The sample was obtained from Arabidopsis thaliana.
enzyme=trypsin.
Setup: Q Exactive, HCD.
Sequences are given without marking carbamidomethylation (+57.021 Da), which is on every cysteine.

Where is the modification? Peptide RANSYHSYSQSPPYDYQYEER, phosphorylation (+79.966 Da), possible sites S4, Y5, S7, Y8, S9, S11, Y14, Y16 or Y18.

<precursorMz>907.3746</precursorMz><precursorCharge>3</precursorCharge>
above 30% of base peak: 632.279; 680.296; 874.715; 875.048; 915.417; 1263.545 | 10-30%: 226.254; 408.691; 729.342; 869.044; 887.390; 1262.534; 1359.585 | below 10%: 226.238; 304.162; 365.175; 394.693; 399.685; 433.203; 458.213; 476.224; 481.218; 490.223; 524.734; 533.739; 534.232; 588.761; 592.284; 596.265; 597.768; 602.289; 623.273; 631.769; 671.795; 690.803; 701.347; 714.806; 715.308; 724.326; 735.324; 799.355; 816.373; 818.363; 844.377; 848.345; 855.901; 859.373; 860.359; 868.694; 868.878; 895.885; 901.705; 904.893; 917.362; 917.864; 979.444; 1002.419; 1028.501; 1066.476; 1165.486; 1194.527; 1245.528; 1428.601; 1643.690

Site assignment: S11 (RANSYHSYSQS(ph)PPYDYQYEER). Localization to S11 is in line with b9²⁺ at 533.739, b10²⁺ at 597.768 and b9 at 1066.476; localization to S9 is not. There is a fit between b8²⁺ at 490.223, b9²⁺ at 533.739 and b10²⁺ at 597.768 and S11, and none between b8²⁺ at 490.223, b9²⁺ at 533.739 and b10²⁺ at 597.768 and Y8. For y10²⁺ at 680.296, y9 at 1262.534 and y10 at 1359.585, S11 gives a match and placement on Y14 gives none.

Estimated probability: 99%
Interpreted peaks:
304.162: y2
433.203: y3
596.265: y4
724.326: y5
887.390: y6
1002.419: y7
1165.486: y8
1262.534: y9
631.769: y9²⁺
1359.585: y10
680.296: y10²⁺
592.284: b5
729.342: b6
365.175: b6²⁺
816.373: b7
408.691: b7²⁺
979.444: b8
490.223: b8²⁺
1066.476: b9
533.739: b9²⁺
1194.527: b10
597.768: b10²⁺
917.362: b15²⁺
1428.601: y11-H3PO4
714.806: y11-H3PO4²⁺
1643.690: y13-H3PO4
799.355: b7-NH3
399.685: b7-H2O²⁺
481.218: b8-H2O²⁺
524.734: b9-H2O²⁺
588.761: b10-H2O²⁺
1263.545: b11-H3PO4
632.279: b11-H3PO4²⁺
701.347: a6
874.715: precursor-H3PO4³⁺
901.705: precursor-NH3³⁺
715.308: y11-H3PO4²⁺ iso1
875.048: precursor-H3PO4³⁺ iso1
917.864: b15²⁺ iso1